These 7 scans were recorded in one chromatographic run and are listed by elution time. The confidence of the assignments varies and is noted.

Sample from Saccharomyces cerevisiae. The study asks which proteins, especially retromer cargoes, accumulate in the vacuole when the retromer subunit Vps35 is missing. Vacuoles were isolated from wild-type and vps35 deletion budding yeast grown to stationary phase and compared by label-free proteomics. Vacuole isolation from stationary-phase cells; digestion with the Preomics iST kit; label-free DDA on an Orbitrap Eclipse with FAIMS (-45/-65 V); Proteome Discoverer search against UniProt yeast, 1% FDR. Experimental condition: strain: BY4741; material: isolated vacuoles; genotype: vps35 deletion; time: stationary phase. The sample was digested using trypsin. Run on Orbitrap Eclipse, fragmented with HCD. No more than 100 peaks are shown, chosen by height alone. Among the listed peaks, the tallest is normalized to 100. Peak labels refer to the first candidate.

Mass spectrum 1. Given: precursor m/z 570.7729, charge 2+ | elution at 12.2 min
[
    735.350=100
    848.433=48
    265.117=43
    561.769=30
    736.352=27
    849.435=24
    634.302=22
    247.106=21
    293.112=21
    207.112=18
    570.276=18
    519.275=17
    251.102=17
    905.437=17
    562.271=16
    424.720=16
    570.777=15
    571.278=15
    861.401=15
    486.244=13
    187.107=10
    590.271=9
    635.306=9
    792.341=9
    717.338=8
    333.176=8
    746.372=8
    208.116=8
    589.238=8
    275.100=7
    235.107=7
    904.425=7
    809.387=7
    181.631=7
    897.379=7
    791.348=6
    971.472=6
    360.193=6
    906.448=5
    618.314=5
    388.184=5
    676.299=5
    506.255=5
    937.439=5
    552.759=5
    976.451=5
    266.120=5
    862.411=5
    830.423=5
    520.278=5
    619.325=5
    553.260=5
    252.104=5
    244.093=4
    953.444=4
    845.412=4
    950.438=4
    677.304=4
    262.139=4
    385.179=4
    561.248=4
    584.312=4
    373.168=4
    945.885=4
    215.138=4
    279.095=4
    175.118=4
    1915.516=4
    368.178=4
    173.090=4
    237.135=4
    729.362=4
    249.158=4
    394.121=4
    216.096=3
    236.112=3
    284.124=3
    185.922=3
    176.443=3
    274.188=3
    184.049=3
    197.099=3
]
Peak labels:
ion	m/z
y2 +DK	262.14
y3 +A	333.18
y4 +K(+58.01)	519.28
y5 +D	634.30
y6 +T	735.35
y6++	368.18
y7 +I	848.43
y7++	424.72
y8++ +Y	506.26
b2 +EY	293.11
y6-H2O	717.34
y7-H2O	830.42
b2-H2O	275.10
b3-H2O	388.18
b6-NH3	791.35
b7-H2O	861.40
a2	265.12
prec-H2O++	561.77
IT internal	215.14
DK(+58.01)A internal	373.17
a2 iso1	266.12
y4 iso1	520.28
prec-H2O++ iso1	562.27
y5 iso1	635.31
y6 iso1	736.35
y7 iso1	849.44
b7-H2O iso1	862.41
Ranking:
  EYITDK(+58.01)ADK | 0.75

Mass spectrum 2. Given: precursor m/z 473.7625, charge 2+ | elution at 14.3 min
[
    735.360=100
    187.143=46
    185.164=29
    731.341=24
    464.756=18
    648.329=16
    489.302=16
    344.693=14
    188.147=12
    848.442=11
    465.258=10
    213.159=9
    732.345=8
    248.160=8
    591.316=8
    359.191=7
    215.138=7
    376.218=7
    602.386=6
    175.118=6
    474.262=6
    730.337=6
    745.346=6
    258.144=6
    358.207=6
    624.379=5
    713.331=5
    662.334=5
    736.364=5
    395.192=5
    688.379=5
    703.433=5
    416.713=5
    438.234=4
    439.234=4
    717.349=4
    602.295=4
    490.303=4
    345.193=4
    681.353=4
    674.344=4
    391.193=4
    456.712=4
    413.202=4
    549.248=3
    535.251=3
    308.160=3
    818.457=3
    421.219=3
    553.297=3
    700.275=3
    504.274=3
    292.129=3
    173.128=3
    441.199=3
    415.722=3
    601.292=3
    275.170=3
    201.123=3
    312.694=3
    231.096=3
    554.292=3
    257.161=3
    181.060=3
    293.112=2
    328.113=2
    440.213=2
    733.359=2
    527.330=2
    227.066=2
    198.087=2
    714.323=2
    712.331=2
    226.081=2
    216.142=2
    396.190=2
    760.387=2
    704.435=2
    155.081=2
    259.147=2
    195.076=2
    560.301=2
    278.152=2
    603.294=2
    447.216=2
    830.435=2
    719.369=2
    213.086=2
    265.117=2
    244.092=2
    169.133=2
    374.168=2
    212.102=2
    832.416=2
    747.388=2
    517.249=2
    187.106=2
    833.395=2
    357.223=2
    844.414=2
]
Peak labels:
ion	m/z
y2 +TK	248.16
y3 +Q	376.22
y4 +I	489.30
y5 +L	602.39
y6 +T	703.43
y7 +D	818.46
b2 +QD	244.09
y3-H2O	358.21
y3-NH3	359.19
b2-H2O	226.08
b2-NH3	227.07
b3-NH3	328.11
b4-H2O	440.21
b4-NH3	441.20
b5-H2O	553.30
b6-H2O	681.35
prec-H2O++	464.76
prec-H2O++ iso1	465.26
y4 iso1	490.30
y6 iso1	704.44
Ranking:
  QDTLIQTK | 0.99
PTMs: none | Molecular formula: C40H71N11O15 | Peptide ends: one end was not made by the enzyme | Order taken from the database: T7-K8

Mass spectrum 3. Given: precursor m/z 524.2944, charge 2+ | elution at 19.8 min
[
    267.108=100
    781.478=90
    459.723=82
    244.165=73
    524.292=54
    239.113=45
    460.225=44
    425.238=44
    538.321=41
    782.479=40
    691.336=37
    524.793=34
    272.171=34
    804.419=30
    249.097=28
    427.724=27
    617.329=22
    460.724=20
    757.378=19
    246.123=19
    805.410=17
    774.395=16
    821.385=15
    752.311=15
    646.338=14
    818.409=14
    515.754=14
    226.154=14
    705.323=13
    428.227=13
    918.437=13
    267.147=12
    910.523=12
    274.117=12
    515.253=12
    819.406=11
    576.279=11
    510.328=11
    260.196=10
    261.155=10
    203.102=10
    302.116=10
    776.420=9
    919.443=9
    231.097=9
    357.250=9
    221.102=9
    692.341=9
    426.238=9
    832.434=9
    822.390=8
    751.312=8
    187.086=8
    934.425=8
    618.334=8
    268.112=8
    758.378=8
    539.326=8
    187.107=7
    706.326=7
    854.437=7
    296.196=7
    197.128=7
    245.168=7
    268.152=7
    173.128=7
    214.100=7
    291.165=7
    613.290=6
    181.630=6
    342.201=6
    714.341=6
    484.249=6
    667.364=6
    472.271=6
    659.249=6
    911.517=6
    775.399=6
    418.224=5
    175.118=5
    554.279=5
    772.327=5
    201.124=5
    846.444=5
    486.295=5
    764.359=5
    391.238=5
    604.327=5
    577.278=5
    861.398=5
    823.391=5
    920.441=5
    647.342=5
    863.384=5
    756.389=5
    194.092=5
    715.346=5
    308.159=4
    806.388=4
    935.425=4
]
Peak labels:
ion	m/z
y2 +PK	244.17
y3 +I	357.25
y4 +E	486.30
y7 +PVV	781.48
y7++	391.24
y8 +E	910.52
b2 +HE	267.11
b6	691.34
b7 +I	804.42
y2-H2O	226.15
b2-H2O	249.10
a2	239.11
prec++	524.29
PVV internal	296.20
VEI internal	342.20
EPVV internal	425.24
PVVEI internal	538.32
y2 iso1	245.17
b2 iso1	268.11
EPVV internal iso1	426.24
prec++ iso1	524.79
PVVEI internal iso1	539.33
b6 iso1	692.34
y7 iso1	782.48
Ranking:
  HEPVVEIPK | 0.99
PTMs: none | Molecular formula: C48H78N12O14 | Peptide ends: one end was not made by the enzyme | Order taken from the database: P3-V5, P8-K9

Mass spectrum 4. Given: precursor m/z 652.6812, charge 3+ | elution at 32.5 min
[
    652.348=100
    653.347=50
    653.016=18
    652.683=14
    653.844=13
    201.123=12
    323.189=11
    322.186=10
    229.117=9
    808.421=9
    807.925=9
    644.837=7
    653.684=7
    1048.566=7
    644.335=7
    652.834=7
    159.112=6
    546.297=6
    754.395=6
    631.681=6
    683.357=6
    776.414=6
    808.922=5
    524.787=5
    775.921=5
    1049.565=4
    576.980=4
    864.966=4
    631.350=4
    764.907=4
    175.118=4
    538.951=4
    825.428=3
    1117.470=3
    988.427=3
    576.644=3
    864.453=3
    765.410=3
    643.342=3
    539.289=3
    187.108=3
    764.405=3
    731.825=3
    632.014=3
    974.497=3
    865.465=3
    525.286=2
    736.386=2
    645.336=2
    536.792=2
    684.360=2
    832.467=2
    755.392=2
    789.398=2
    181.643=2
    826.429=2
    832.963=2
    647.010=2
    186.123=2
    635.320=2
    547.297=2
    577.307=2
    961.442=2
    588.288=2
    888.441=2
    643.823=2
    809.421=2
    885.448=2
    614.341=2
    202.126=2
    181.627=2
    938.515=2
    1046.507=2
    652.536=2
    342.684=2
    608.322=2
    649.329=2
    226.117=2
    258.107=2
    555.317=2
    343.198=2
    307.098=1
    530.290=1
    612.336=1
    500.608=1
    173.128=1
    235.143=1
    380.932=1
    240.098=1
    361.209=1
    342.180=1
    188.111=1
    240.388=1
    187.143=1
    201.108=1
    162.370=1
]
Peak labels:
ion	m/z
y1 +R	175.12
y5	546.30
y6 +H	683.36
y6++	342.18
y7 +A	754.40
y8 +A	825.43
y9 +I	938.52
y12++ +TVM(+15.99)	643.34
y14++ +GK(+57.02)	764.41
y15++ +S	807.93
y15+++	538.95
y16++ +L	864.45
y16+++	576.64
y17+++ +L	614.34
b2 +DL	229.12
y7-H2O	736.39
y15-CH4SO++	775.92
y16-CH4SO++	832.47
a2	201.12
prec-CH4SO+++	631.35
prec-NH3+++	647.01
prec+++	652.68
a2 iso1	202.13
y15+++ iso1	539.29
y5 iso1	547.30
y16+++ iso1	576.98
prec-CH4SO+++ iso1	631.68
prec-CH4SO+++ iso2	632.01
prec+++ iso1	653.02
y6 iso1	684.36
y14++ iso1	764.91
y14++ iso2	765.41
y15++ iso1	808.42
y15++ iso2	808.92
y15++ iso3	809.42
y8 iso1	826.43
y16-CH4SO++ iso1	832.96
Ranking:
  DLLSGK(+57.02)TVM(+15.99)IAAHGNSLR | 0.70

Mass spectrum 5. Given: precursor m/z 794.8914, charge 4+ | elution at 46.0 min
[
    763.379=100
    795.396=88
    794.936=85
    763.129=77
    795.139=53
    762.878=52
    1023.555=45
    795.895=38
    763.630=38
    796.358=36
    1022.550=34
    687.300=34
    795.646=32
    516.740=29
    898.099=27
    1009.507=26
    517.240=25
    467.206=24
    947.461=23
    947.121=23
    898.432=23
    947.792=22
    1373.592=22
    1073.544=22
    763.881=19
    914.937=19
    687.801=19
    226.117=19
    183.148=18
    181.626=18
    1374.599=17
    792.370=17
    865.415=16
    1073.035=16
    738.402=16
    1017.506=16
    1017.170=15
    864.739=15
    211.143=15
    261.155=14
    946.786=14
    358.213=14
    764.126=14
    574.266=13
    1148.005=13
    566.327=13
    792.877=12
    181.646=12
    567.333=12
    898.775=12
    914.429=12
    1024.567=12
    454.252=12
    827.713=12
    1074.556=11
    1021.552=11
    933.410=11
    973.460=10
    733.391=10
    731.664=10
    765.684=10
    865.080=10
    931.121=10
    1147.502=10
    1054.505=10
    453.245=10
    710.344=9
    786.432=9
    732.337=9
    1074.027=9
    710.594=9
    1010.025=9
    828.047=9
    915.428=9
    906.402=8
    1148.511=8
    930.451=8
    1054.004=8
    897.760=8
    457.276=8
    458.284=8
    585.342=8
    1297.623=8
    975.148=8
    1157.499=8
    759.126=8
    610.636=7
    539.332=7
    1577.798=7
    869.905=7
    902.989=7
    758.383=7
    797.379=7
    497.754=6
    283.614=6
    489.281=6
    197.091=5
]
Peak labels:
ion	m/z
y2 +NK	261.16
y7	933.41
y7++	467.21
y8++ +V	516.74
y9 +D	1147.50
y11 +PE	1373.59
y11++	687.30
y13++ +PI	792.37
y14+++ +H	574.27
y18+++	731.66
y21+++ +LK(+57.02)T	864.74
y22+++ +V	897.76
y23+++ +F	946.79
y25++++ +PL	762.88
b3 +GAP	226.12
b6 +LFV	585.34
b19++	1073.04
PLF internal	358.21
y8++ iso1	517.24
y11++ iso1	687.80
y25++++ iso1	763.13
y25++++ iso2	763.38
y25++++ iso3	763.63
y13++ iso1	792.88
y21+++ iso1	865.08
y21+++ iso2	865.42
y23+++ iso1	947.12
y23+++ iso2	947.46
y23+++ iso3	947.79
b19++ iso1	1073.54
y9 iso1	1148.51
y11 iso1	1374.60
Ranking:
  GAPLFVLK(+57.02)TVEEDHPIPEDVHENYENK | 0.30

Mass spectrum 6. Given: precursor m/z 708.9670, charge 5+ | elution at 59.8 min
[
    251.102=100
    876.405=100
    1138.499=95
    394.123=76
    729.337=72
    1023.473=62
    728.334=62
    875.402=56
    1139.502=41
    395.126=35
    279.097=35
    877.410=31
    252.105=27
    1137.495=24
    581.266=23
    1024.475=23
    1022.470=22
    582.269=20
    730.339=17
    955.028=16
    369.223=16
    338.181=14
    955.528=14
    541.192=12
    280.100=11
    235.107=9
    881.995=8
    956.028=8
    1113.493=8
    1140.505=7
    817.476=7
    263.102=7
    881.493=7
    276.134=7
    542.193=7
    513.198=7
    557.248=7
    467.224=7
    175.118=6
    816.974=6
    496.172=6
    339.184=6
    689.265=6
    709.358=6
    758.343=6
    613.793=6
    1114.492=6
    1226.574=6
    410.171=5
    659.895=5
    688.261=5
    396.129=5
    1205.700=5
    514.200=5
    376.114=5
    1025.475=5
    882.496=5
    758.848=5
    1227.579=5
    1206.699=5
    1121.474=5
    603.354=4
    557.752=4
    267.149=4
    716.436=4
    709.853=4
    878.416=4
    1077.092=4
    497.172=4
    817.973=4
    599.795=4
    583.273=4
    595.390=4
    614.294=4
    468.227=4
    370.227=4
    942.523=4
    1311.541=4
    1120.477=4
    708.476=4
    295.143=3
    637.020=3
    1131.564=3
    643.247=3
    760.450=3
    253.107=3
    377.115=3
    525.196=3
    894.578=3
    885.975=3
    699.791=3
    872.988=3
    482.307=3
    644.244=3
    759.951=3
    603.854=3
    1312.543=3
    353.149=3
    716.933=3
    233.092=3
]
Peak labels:
ion	m/z
y1 +R	175.12
y3 +PP	369.22
y4 +L	482.31
y5 +L	595.39
y7 +K(+58.01)I	894.58
y10 +SSH	1205.70
y10++	603.35
y11++ +I	659.90
y12++ +L	716.44
y13++ +S	759.95
y14++ +N	816.97
y15++ +E	881.49
y16++ +F	955.03
y16+++	637.02
b2 +FQ	276.13
b11	1113.49
b11++	557.25
b12 +I	1226.57
b12++	613.79
y15-NH3++	872.99
b15-H2O++	758.34
y3 iso1	370.23
b11++ iso1	557.75
y10++ iso1	603.85
b12++ iso1	614.29
y12++ iso1	716.93
b15-H2O++ iso1	758.85
y13++ iso1	760.45
y14++ iso1	817.48
y14++ iso2	817.97
y15++ iso1	882.00
y15++ iso2	882.50
y16++ iso1	955.53
y16++ iso2	956.03
b11 iso1	1114.49
y10 iso1	1206.70
b12 iso1	1227.58
Ranking:
  FQVGDHISGGDIYGSVFENSLISSHK(+58.01)ILLPPR | 0.40

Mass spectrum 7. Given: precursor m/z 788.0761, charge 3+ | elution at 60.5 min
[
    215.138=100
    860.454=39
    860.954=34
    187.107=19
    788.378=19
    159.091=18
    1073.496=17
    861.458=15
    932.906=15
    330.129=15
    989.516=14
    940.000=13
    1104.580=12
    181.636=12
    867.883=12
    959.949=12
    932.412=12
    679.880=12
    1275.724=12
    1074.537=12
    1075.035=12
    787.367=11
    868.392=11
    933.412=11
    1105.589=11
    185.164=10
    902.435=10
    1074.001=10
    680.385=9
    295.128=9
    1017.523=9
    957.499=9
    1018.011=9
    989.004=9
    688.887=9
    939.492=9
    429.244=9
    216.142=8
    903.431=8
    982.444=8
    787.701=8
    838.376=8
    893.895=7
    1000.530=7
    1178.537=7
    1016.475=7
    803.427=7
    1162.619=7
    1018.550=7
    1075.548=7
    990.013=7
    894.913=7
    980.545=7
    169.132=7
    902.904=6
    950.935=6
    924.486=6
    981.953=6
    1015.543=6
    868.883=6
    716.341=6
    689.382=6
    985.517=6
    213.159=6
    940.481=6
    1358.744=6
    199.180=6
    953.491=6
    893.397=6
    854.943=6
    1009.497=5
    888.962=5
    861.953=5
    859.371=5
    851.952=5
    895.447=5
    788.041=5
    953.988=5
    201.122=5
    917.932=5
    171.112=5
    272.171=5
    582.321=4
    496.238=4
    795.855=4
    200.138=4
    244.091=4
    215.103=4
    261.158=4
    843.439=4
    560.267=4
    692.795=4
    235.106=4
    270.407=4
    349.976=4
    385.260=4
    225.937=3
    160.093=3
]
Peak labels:
ion	m/z
y2 +PV	215.14
b2 +VA	171.11
b11	1162.62
b12 +L	1275.72
b13++ +T	688.89
b16++ +IDD	860.45
b17++ +W	953.49
b18++ +A	989.00
b19++ +G	1017.52
b20++ +N	1074.54
b13-H2O	1358.74
b13-H2O++	679.88
W immonium	159.09
W immonium iso1	160.09
y2 iso1	216.14
b13-H2O++ iso1	680.39
b16++ iso1	860.95
b16++ iso2	861.46
b16++ iso3	861.95
b17++ iso1	953.99
b20++ iso1	1075.04
Ranking:
  VAATLTAHHLFLTIDDWAGNPV | 0.90
PTMs: none | Molecular formula: C109H164N28O31 | Peptide ends: one end was not made by the enzyme | Order taken from the database: V1-A2, A3-F11, I14-D16, P21-V22